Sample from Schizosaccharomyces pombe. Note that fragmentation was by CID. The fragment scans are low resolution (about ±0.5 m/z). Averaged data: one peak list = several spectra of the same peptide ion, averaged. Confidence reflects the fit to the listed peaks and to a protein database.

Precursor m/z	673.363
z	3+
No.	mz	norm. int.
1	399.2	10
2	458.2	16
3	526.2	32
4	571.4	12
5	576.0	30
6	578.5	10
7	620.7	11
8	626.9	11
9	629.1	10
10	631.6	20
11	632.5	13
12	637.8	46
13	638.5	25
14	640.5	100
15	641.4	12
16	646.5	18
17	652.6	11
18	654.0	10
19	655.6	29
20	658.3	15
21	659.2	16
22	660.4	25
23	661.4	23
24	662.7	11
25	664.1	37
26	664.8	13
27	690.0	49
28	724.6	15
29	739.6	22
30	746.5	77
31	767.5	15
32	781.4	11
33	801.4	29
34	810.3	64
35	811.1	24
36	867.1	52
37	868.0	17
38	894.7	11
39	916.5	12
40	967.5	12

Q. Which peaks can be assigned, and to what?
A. 458.2 y4, 571.4 y5, 767.5 y7, 526.2 y9++, 576.0 y10++, 690.0 y12++, 746.5 y13++, 810.3 y14++, 867.1 y15++, 916.5 y16++, 399.2 b4, 739.6 b7, 967.5 b9, 724.6 b13++, 640.5 b6 or y11++

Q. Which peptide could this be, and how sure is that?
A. ADVIQLVEVHM(ox)PVLDAPR
Posterior probability: 0.99

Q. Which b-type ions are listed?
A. b4, b7, b9 and b13.

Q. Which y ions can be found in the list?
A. y4, y5, y7, y9, y10, y12, y13, y14, y15 and y16.

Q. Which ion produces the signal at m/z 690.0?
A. You are looking at y12++ at m/z 690.0, which corresponds to the last 12 residues (VEVHMPVLDAPR), charge 2+.